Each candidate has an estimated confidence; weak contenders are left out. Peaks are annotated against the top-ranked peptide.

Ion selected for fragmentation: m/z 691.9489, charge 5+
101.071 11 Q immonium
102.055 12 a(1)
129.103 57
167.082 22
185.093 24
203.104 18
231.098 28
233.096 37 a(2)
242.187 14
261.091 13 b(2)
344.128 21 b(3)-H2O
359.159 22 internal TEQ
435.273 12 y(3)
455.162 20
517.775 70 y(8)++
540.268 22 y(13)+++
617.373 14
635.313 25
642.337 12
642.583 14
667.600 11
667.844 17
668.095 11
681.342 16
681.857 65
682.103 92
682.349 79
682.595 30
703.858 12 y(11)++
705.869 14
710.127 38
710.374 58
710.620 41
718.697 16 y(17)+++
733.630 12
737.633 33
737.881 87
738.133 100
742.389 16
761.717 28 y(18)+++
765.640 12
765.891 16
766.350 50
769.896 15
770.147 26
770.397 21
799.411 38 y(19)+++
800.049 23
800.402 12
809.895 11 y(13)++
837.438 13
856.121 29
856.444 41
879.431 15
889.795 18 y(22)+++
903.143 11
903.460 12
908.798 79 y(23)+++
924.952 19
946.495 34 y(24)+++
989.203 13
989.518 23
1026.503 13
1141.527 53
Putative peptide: EMTEQLGTGLLELERHPDEKDDRVNDLFR
Certainty: fairly high, 90%
Modified residues: none
Chemical formula: C146H235N43O52S
Monoisotopic mass: 3454.6787 Da
Precursor mass error: +8.5 ppm
Intensity explained: 25%
Bond coverage: 11 of 28
Likely also present: IKDFLPFDMEK (2+, m/z 691.86): 242.187: b(2) | 617.373: b(5) | 766.350: y(6) | 879.431: y(7) | 1026.503: y(8) | 1141.527: y(9)

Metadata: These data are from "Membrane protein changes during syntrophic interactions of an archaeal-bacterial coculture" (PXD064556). Organisms in this study: Nitratidesulfovibrio vulgaris str. Hildenborough and Methanococcus maripaludis S2. Sample details: material: whole cells; medium: CCMA medium, anaerobic, 37 °C; time: stationary phase. Digestion enzyme: trypsin. Instrument: Orbitrap Exploris 480 (fragmentation by HCD).